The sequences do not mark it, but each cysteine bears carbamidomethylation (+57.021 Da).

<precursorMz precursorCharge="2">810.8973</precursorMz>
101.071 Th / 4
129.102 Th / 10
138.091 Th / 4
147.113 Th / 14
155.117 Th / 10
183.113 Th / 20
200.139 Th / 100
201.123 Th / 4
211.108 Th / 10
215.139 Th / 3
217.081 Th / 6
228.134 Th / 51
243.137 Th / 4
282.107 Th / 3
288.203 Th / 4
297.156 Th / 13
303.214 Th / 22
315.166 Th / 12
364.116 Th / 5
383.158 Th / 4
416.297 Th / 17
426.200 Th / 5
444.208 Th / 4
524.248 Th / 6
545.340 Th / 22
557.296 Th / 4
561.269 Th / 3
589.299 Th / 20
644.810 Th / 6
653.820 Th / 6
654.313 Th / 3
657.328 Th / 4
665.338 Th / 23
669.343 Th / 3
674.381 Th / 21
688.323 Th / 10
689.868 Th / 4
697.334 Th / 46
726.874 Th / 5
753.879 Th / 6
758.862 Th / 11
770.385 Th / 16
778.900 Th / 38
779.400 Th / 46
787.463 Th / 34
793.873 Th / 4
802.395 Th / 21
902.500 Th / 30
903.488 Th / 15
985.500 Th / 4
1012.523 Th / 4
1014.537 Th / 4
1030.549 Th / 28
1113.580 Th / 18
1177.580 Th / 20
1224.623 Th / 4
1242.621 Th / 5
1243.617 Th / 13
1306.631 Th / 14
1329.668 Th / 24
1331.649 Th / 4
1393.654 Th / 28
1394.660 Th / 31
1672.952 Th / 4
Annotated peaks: 101.07: immonium Q | 129.10: y1-H2O | 147.11: y1 | 183.11: int LS-H2O | 200.14: a2 | 201.12: int LS | 211.11: b2-NH3 | 217.08: int SE | 228.13: b2 | 297.16: b3-H2O | 303.21: y2 | 315.17: b3 | 364.12: int SEM[+15.9949] | 416.30: y3 | 426.20: b4-H2O | 444.21: b4 | 545.34: y4 | 557.30: y9-CH4SO²⁺ | 589.30: y9²⁺ | 644.81: y10-H2O²⁺ | 653.82: y10²⁺ | 665.34: y11-CH4SO²⁺ | 674.38: y5 | 688.32: y11-H2O²⁺ | 697.33: y11²⁺ | 753.88: y12²⁺ | 778.90: prec-CH4SO²⁺ | 779.40: prec-CH4SO²⁺ iso1 | 787.46: y6 | 802.40: prec-NH3²⁺ | 902.50: y7 | 1030.55: y8 | 1177.58: y9 | 1306.63: y10 | 1329.67: y11-CH4SO | 1393.65: y11 | 1394.66: y11 iso1
Call: NLSEM[+15.9949]QDLEEIRK [firm, 99%]
Monoisotopic mass: 1619.7825 Da; Protein's organism: Homo sapiens; Precursor neutral mass: 1619.780 Da; Residues the ladder does not order: none

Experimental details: Source species: Homo sapiens. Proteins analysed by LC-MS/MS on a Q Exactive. Sample details: method: Q Exactive, LC-MS/MS. Digestion was done with trypsin. Fragmented using HCD.